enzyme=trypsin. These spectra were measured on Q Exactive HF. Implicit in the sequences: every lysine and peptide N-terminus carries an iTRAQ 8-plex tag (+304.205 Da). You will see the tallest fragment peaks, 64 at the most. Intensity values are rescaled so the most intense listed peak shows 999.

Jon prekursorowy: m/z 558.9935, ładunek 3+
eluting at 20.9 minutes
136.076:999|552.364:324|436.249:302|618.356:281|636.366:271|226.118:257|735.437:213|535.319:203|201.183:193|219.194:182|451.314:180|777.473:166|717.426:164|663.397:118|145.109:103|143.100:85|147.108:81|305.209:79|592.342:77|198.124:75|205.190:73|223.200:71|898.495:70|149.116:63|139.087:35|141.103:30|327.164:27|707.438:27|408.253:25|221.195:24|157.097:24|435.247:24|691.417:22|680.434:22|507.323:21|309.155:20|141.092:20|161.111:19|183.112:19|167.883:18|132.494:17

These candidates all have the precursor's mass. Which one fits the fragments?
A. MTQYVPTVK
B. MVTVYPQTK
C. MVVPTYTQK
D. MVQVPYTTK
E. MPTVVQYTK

It is B, MVTVYPQTK.

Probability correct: 0.95
Matched peaks:
  451.314 y1
  552.364 y2
  777.473 y4
  436.249 b1
  535.319 b2
  636.366 b3
  735.437 b4
  898.495 b5
  663.397 y3-NH3
  618.356 b3-H2O
  717.426 b4-H2O
  408.253 a1
  507.323 a2
  707.438 a4
  198.124 int(PQ-CO)
  226.118 int(PQ)
  309.155 int(PQT-H2O)
  327.164 int(PQT)
  136.076 imm. Y
  305.209 tag ion